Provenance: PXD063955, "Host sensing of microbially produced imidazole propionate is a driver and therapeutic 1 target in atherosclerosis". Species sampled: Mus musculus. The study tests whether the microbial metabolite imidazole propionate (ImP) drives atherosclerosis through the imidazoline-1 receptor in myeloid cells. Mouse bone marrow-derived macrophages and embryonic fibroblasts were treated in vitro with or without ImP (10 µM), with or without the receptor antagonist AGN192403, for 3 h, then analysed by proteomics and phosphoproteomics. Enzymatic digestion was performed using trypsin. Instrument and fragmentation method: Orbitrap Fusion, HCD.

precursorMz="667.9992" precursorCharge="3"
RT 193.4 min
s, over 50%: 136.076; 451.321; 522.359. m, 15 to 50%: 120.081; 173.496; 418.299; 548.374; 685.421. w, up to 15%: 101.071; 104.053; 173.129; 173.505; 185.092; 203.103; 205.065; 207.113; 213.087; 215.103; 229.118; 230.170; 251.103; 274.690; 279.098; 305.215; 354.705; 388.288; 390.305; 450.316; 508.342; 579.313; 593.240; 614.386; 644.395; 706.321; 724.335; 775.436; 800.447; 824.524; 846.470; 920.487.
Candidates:
#1 TTGFGM[Oxidation]IYDSLDYAK[TMTpro], probability 0.90
PTMs: oxidation on M6 and a TMTpro tag on K15
Chemical formula: C84[13C]7H137N17[15N]2O29S
Calculated mass: 2000.9726 Da
Matched intensity: 60%
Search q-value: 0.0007
Taxon: Mus musculus
Neutral mass: 2000.976 Da
Assignments: 451.321 (y1); 522.359 (y2); 685.421 (y3); 800.447 (y4); 203.103 (b2); 724.335 (b7); 185.092 (b2-H2O); 593.240 (b6-H2O); 706.321 (b7-H2O); 205.065 (int(GM[Oxidation])); 229.118 (int(LD)); 251.103 (int(YD-CO)); 279.098 (int(YD)); 104.053 (M immonium); 120.081 (F immonium); 136.076 (Y immonium); 305.215 (cleaved tag)